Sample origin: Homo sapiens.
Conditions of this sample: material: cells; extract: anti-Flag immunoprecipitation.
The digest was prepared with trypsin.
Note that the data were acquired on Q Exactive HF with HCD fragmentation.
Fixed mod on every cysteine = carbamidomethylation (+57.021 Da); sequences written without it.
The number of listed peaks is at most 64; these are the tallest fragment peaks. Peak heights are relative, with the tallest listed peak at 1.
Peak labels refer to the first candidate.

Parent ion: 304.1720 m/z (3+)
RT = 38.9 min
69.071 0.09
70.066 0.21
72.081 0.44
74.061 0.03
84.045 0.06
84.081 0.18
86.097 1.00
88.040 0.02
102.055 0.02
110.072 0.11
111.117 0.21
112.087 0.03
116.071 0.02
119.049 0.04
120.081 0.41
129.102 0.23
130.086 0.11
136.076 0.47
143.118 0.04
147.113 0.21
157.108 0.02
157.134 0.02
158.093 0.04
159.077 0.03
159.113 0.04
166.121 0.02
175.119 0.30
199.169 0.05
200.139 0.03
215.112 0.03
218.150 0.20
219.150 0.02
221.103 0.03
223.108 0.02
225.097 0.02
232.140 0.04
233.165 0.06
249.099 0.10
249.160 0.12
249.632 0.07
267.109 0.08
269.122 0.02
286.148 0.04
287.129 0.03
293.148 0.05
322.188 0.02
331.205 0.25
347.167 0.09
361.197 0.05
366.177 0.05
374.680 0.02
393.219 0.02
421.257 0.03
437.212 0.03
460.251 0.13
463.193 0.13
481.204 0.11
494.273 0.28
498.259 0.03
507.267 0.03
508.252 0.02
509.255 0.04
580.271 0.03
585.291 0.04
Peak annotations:
* 147.113 = y1 +K
* 74.061 = y1^2
* 218.150 = y2 +A
* 166.121 = y3^2 +I
* 267.109 = b2 +EH
* 366.177 = b3 +V
* 481.204 = b4 +D
* 580.271 = b5 +V
* 129.102 = y1-H2O
* 130.086 = y1-NH3
* 200.139 = y2-H2O
* 249.099 = b2-H2O
* 463.193 = b4-H2O
* 102.055 = a1
* 72.081 = imm V
* 84.045 = imm E-H2O
* 84.081 = imm K-NH3
* 86.097 = imm L/I
* 88.040 = imm D
* 110.072 = imm H
Best match: EHVDVIAK
Chance of being right: 0.99
Other possibilities: none in contention
PTMs: none
Precursor error: +2.4 ppm
Matched intensity: 46%
Bond coverage: 6 of 7
Source protein: Protein RRP5 homolog (PDCD11, Q14690)
Residues: 1759-1766
Order taken from the database: E1-H2